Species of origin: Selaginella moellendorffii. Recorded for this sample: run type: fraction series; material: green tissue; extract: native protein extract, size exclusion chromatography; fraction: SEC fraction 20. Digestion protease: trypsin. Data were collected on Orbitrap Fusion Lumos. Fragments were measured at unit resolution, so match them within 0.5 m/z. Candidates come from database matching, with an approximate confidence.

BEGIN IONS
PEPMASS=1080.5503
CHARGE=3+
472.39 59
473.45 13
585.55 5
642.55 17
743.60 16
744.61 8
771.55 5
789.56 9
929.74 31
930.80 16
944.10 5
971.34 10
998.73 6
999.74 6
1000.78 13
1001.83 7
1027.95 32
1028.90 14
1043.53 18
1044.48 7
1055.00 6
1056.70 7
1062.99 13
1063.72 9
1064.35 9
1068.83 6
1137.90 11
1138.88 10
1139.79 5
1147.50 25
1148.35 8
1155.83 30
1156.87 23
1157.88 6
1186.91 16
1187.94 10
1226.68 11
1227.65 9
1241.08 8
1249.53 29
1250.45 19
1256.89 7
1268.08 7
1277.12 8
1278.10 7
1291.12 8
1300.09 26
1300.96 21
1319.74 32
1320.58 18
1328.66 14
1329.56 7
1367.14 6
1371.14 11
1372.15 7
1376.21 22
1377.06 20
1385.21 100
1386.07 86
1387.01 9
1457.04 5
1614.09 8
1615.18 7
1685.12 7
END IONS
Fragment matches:
m/z 472.39: y(4)
m/z 585.55: y(5)
m/z 642.55: y(6)
m/z 743.60: y(7)
m/z 929.74: y(8)
m/z 1000.78: y(9)
m/z 1186.91: y(11)
m/z 1043.53: y(19)^2
m/z 1277.12: y(24)^2
m/z 789.56: b(8)
m/z 1056.70: b(11)
m/z 1155.83: b(12)
m/z 1256.89: b(13)
m/z 1457.04: b(15)
m/z 1685.12: b(17)
m/z 971.34: b(19)^2
m/z 1027.95: b(20)^2
m/z 1249.53: b(24)^2
m/z 1268.08: y(24)-18^2
m/z 771.55: b(8)-18
m/z 1137.90: b(12)-18
m/z 1147.50: b(23)-18^2
m/z 1291.12: b(25)-18^2
m/z 1300.09: b(25)^2 or y(12)
m/z 473.45: y(4) isotope
m/z 744.61: y(7) isotope
m/z 930.80: y(8) isotope
m/z 1001.83: y(9) isotope
m/z 1156.87: b(12) isotope
m/z 1187.94: y(11) isotope
Rank 1: AETEAGETGPLVTEADIQQIVSAWTGIPVEK, probability 99%
Mass error: +1.4 ppm
Neutral mass: 3238.629 Da